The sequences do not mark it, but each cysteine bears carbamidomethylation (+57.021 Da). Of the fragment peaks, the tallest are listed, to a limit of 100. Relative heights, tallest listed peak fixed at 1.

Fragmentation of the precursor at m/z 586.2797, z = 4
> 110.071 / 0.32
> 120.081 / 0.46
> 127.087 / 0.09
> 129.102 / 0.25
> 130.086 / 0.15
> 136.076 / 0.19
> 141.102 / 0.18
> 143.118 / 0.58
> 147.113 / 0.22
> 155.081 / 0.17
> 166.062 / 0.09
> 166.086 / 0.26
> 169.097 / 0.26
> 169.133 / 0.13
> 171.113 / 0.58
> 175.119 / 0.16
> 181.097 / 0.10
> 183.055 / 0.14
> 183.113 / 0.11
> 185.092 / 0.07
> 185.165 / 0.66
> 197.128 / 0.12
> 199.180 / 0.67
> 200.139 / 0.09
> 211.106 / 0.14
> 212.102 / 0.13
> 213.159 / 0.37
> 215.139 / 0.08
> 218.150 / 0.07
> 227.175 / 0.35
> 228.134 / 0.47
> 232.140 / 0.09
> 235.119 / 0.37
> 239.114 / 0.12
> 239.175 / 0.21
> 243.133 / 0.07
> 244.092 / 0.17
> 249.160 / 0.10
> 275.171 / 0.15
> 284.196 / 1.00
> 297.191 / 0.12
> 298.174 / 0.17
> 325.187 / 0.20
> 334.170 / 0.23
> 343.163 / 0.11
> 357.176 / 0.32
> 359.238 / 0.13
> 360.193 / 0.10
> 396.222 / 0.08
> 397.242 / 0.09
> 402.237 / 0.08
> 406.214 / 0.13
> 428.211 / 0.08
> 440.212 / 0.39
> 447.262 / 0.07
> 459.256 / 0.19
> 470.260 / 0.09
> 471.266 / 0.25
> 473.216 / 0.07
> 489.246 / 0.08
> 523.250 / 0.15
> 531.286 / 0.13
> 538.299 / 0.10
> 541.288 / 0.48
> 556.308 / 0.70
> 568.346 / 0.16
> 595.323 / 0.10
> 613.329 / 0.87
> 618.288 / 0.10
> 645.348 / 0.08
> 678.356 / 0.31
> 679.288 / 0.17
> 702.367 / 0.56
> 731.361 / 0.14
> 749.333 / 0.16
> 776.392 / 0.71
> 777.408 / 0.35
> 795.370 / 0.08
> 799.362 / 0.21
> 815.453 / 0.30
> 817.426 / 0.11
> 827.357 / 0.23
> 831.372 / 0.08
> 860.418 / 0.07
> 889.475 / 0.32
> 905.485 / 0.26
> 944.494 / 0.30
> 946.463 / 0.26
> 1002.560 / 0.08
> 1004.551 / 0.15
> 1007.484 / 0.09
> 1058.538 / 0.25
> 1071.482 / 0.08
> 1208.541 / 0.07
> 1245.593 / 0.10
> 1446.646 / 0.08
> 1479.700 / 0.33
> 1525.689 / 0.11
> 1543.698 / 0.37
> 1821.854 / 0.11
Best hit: LVM[Oxidation]PGGIDPHTHFELEM[Oxidation]MGAK, high
Chemical formula: C102H160N26O31S3
Monoisotopic mass: 2341.0905 Da
Mass error: -0.3 ppm
Share of listed intensity explained: 21%
Bond coverage: 11 of 20
Neutral mass: 2341.090 Da
Residues the ladder does not order: L1-V2, P4-D8, H10-T11, F13-E14, L15-M17
Annotated peaks: [(185.165, "a2"), (120.081, "immonium F"), (1543.698, "y13"), (213.159, "b2"), (1479.700, "y13-CH4SO"), (110.071, "immonium H"), (129.102, "y1-H2O"), (147.113, "y1"), (130.086, "y1-NH3"), (275.171, "y3"), (406.214, "y4"), (1821.854, "y17-CH4SO"), (1525.689, "y13-H2O"), (1245.593, "y11-CH4SO"), (360.193, "b3"), (618.288, "y6-CH4SO"), (200.139, "y2-H2O"), (1007.484, "y9-CH4SO"), (1446.646, "y12"), (489.246, "y5-CH4SO"), (1071.482, "y9"), (795.370, "y7"), (1208.541, "y10"), (860.418, "y8-CH4SO"), (218.150, "y2")]

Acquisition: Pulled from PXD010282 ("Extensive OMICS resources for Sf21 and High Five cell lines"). The study covers Spodoptera frugiperda and Trichoplusia ni. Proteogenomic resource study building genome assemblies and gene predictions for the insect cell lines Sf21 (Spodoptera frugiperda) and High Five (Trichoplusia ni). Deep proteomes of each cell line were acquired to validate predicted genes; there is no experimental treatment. Conditions of this sample: strain: Sf21; material: cells; extract: tryptic peptides, high pH reversed-phase prefractionated; method: MaxQuant Andromeda peak list, HCD FTMS. Cleaved with trypsin. The peak lists were processed by MaxQuant, which moves fragments of known charge to their 1+ m/z.